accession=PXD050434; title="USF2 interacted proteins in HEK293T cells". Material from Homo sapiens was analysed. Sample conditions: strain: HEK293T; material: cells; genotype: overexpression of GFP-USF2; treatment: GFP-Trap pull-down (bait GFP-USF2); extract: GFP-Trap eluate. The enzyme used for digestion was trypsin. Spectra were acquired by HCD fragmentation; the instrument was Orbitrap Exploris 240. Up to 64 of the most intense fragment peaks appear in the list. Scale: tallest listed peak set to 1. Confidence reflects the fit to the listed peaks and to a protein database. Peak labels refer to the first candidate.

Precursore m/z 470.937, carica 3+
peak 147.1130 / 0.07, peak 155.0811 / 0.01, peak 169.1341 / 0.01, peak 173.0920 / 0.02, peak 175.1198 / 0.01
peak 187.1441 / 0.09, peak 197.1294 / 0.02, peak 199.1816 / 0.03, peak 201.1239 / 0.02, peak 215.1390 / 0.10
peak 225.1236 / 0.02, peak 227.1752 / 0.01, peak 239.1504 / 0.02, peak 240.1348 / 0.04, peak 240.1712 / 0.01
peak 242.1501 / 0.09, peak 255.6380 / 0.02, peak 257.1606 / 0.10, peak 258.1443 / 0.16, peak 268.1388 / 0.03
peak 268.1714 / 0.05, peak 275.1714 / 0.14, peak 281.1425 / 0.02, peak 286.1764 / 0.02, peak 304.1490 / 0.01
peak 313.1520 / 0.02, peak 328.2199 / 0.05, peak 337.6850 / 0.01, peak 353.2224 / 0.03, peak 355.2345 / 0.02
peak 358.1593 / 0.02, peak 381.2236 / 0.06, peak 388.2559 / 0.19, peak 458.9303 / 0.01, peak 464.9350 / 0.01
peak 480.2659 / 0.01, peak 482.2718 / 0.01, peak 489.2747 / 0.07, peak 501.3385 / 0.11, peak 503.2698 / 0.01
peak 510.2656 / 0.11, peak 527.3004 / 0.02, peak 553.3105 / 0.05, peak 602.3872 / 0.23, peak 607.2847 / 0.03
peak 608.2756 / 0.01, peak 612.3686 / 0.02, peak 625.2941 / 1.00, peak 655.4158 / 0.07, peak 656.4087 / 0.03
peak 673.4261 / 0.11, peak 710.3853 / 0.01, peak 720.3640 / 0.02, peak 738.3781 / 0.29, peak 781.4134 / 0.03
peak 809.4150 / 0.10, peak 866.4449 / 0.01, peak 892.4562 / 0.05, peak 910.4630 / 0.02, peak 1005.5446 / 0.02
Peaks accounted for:
- y1 +K, 147.1130
- y2 +Q, 275.1714
- y3 +I, 388.2559
- y4 +L, 501.3385
- y5 +T, 602.3872
- y6 +A, 673.4261
- b2 +[Gln->pyro-Glu]-QR, 268.1388
- b3 +L, 381.2236
- b4 +E, 510.2656
- b4^2+, 255.6380
- b5 +D, 625.2941
- b5^2+, 313.1520
- b6 +L, 738.3781
- b7 +A, 809.4150
- b8 +T, 910.4630
- y2-18, 257.1606
- y2-17, 258.1443
- y6-18, 655.4158
- b5-18, 607.2847
- b5-18^2+, 304.1490
- b6-18, 720.3640
- b8-18, 892.4562
- b9-18, 1005.5446
- b9-18^2+, 503.2698
- a4, 482.2718
- a6, 710.3853
- precursor-18^3+, 464.9350
- int AT-18, 155.0811
- int AT, 173.0920
- int TL-28, 187.1441
- int TL-18, 197.1294
- int LI-28, 199.1816
- int TL, 215.1390
- int LI, 227.1752
- int IQ, 242.1501
- int LAT, 286.1764
- int LIQ, 355.2345
- int LED, 358.1593
Proposed sequence: [Gln->pyro-Glu]-QRLEDLATLIQK (near certain)
Formula: C62H107N17O20
Share of listed intensity explained: 86%
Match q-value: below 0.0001
Protein: Unconventional myosin-Ib (MYO1B, O43795)
Residues: 702-713
Order not fixed by the main ion series: Q1-R2